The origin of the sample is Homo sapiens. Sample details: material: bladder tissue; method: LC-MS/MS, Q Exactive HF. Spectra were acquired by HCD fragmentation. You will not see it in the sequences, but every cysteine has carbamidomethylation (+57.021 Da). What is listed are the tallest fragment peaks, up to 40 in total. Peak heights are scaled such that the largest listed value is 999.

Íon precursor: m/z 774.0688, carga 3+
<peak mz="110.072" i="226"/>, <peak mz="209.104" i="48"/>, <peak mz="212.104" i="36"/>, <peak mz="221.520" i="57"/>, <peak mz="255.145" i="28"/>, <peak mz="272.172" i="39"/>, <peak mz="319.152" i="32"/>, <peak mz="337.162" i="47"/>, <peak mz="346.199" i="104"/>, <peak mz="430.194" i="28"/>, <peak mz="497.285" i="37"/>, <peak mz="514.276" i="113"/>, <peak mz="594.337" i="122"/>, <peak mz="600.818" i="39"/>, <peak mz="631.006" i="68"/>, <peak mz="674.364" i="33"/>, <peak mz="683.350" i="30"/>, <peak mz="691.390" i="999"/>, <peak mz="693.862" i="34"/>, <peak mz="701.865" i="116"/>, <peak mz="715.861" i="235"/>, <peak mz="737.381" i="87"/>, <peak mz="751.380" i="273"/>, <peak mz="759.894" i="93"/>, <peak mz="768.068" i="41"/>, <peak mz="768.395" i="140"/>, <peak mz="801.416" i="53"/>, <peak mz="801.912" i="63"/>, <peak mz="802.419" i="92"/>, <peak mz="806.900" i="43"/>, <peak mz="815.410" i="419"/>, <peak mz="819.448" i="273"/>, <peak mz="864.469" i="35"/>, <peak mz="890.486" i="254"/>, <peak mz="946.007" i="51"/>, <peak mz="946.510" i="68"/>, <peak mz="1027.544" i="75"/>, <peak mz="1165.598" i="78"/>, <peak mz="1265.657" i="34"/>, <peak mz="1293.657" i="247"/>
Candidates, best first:
#1 GTAAEPRPGAGSLQHAQPPPQPR | probable
Modified residues: none | Molecular formula: C99H158N34O31 | Theoretical neutral mass: 2319.1832 Da | Neutral mass: 2319.185 Da | Order taken from the database: G1-E5, P6-R7, P8-L13, P20-Q21, P22-R23
Assignments:
* 110.072 = Imm-H
* 209.104 = internal-HA
* 212.104 = b3-H2O
* 255.145 = y2-NH3
* 272.172 = y2
* 337.162 = internal-QHA
* 346.199 = y6++
* 430.194 = b5
* 497.285 = y4
* 514.276 = y9++
* 594.337 = y5
* 674.364 = y6-NH3
* 683.350 = b7
* 691.390 = y6
* 715.861 = b15++
* 751.380 = b16++
* 768.068 = precursor-H2O+++
* 768.395 = precursor-NH3+++
* 802.419 = y7-NH3
* 806.900 = b17-NH3++
* 815.410 = b17++
* 819.448 = y7
* 890.486 = y8
* 946.007 = y18++
* 946.510 = y18++ M+1
* 1027.544 = y9
* 1165.598 = b13
* 1265.657 = a14
* 1293.657 = b14